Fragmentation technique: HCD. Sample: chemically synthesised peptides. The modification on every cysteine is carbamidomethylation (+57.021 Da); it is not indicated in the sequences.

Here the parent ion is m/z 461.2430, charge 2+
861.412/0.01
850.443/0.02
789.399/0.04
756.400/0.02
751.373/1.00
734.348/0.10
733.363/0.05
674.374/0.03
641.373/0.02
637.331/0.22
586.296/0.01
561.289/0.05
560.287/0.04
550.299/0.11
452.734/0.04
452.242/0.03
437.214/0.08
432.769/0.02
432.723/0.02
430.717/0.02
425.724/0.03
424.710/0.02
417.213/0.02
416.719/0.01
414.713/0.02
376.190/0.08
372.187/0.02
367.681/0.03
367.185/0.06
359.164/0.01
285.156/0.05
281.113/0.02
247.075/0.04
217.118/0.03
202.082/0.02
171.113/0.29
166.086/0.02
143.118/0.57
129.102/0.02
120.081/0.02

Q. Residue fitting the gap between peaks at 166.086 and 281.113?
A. Gap: 115.027 | Match: aspartate (D) | Residue mass: 115.027

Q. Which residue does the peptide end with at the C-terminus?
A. Phenylalanine (F)

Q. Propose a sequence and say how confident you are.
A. {"AVNSLRDF": "99%"}

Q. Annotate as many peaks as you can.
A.
| m/z | ion |
|---|---|
| 751.373 | y6 |
| 143.118 | a2 |
| 171.113 | b2 |
| 637.331 | y5 |
| 550.299 | y4 |
| 734.348 | y6-NH3 |
| 437.214 | y3 |
| 376.190 | y6²⁺ |
| 367.185 | y6-H2O²⁺ |
| 285.156 | b3 |
| 733.363 | y6-H2O |
| 452.734 | prec-NH3²⁺ |
| 367.681 | y6-NH3²⁺ |
| 425.724 | y7²⁺ |
| 452.242 | prec-H2O²⁺ |
| 641.373 | b6 |
| 202.082 | int. NS |
| 372.187 | b4 |
| 281.113 | y2 |
| 850.443 | y7 |
| 120.081 | immonium F |
| 166.086 | y1 |
| 417.213 | y7-NH3²⁺ |
| 756.400 | b7 |
| 416.719 | y7-H2O²⁺ |

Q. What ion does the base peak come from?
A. m/z 751.373 is y6: the last 6 residues (NSLRDF), charge 1+.

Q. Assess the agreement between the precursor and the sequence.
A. Calculation gives m/z 461.2431, hence an error of -0.1 ppm.

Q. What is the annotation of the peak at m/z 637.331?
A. The peak at m/z 637.331 is y5: the last 5 residues (SLRDF), charge 1+.